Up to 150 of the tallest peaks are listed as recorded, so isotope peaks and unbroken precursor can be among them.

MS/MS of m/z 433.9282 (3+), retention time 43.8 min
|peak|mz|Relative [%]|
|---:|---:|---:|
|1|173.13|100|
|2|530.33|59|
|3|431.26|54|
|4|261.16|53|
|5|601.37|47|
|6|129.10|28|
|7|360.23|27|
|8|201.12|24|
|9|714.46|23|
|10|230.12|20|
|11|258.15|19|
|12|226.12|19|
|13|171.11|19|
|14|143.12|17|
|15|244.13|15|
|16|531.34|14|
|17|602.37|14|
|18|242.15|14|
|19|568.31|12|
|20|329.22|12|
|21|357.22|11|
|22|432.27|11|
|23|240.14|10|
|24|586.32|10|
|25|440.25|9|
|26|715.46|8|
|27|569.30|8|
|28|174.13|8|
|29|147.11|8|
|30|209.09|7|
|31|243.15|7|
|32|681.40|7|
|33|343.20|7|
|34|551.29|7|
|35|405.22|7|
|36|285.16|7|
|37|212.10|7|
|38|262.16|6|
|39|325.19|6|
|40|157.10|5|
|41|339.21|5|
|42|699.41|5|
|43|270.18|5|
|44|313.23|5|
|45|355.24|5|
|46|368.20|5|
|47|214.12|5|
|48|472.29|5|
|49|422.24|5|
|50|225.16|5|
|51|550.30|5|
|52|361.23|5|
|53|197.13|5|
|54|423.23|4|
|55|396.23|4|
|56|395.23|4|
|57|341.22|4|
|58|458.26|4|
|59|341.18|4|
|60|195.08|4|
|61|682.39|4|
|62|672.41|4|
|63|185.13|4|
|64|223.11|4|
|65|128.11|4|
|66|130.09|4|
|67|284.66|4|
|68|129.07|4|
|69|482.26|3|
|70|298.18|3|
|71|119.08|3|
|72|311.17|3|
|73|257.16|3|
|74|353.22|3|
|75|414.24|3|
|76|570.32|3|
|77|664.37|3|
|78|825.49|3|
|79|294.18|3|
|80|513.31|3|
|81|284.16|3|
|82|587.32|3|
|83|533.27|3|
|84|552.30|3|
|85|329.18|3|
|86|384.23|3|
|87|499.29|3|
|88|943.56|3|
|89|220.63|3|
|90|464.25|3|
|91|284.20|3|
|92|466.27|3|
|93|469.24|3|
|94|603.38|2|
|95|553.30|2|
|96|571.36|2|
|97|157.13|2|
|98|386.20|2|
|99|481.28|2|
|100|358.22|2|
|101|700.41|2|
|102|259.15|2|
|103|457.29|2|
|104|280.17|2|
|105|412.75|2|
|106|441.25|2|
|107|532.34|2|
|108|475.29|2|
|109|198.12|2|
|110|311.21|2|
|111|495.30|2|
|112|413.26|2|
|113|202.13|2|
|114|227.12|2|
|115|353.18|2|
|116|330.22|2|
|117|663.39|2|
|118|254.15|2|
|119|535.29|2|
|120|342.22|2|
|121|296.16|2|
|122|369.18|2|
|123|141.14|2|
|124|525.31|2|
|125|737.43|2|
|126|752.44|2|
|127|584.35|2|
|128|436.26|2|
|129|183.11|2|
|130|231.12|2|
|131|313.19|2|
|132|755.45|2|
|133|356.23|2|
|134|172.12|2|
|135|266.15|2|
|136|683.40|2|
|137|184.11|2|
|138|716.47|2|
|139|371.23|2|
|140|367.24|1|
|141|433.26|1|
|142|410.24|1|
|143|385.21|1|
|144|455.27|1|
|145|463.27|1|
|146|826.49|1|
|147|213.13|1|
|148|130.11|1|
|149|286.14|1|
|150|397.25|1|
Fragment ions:
ion	m/z
y1+ +K	147.11
y2+ +N	261.16
y3+ +V	360.23
y4+ +A	431.26
y5+ +V	530.33
y6+ +A	601.37
y7+ +L	714.46
y9+ +TQ	943.56
b2+ +SL	201.12
b3+ +G	258.15
b4+ +V	357.22
b5+ +T	458.26
b6+ +Q	586.32
b7+ +L	699.41
y1-H2O+	129.10
y1-NH3+	130.09
y2-H2O+	243.15
y2-NH3+	244.13
y3-NH3+	343.20
y4-H2O+	413.26
y4-NH3+	414.24
y5-NH3+	513.31
y6-NH3+	584.35
y8-NH3+	825.49
b2-H2O+	183.11
b3-H2O+	240.14
b4-H2O+	339.21
b5-H2O+	440.25
b6-H2O+	568.31
b6-NH3+	569.30
b7-H2O+	681.40
b8-H2O+	752.44
a2+	173.13
a4+	329.22
internal-LG-CO	143.12
internal-GV	157.10
internal-LA-CO	157.13
internal-LG	171.11
internal-LA	185.13
internal-TQ-H2O	212.10
internal-VN	214.12
internal-TQ	230.12
internal-QL	242.15
internal-LGV	270.18
internal-LAV	284.20
internal-AVN	285.16
internal-VTQ-H2O	311.17
internal-QLA	313.19
internal-VTQ	329.18
internal-AVAV	341.22
internal-LAVA	355.24
internal-LGVT	371.23
internal-VAVN	384.23
internal-GVTQ	386.20
y1-H2O+ M+1	130.11
internal-LG M+1	172.12
a2+ M+1	174.13
b2+ M+1	202.13
internal-TQ M+1	231.12
b3+ M+1	259.15
y2+ M+1	262.16
a4+ M+1	330.22
b4+ M+1	358.22
y3+ M+1	361.23
y4+ M+1	432.27
b5-H2O+ M+1	441.25
y5+ M+1	531.34
y5+ M+2	532.34
b6+ M+1	587.32
y6+ M+1	602.37
y6+ M+2	603.38
b7+ M+1	700.41
y7+ M+1	715.46
y7+ M+2	716.47
y8-NH3+ M+1	826.49
Possible identities: {"SLGVTQLAVAVNK": "very high"}
PTMs: none; Molecular formula: C57H102N16O18; Precursor error: +5.4 ppm; From protein: HBS1-like protein (HBS1L, Q9Y450); Residues: 395-407; Organism: Homo sapiens; Observed mass: 1298.763 Da

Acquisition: The origin of the sample is Homo sapiens. Digestion protease: trypsin. Peptide fragmentation: HCD.